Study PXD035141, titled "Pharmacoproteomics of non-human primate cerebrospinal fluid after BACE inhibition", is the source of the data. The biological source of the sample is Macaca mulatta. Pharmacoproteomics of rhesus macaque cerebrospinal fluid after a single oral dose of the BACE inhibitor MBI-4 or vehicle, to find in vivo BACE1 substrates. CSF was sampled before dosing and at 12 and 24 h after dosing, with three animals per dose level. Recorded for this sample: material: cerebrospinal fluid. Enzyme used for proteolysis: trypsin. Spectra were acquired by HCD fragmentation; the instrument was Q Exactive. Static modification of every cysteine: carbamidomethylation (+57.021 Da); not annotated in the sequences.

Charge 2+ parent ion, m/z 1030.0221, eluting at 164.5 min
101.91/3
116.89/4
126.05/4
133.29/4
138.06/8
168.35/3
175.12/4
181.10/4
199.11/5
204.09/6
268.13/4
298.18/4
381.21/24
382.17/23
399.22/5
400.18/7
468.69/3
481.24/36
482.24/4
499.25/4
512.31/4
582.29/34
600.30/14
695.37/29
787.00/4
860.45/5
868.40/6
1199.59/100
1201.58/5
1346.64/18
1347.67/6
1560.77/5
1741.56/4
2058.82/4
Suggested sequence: [+43.0058]-ASPTVTLFPPSSEELQANK (40%)
Fragment annotation: internal PT-H2O 181.10; internal PT 199.11; internal PTV 298.18; b(4)-H2O 382.17; internal PTVT 399.22; b(4) 400.18; b(5)-H2O 481.24; b(5) 499.25; b(6)-H2O 582.29; b(6) 600.30; b(7)-H2O 695.37; b(8) 860.45; y(11) 1199.59; y(12) 1346.64; y(14) 1560.77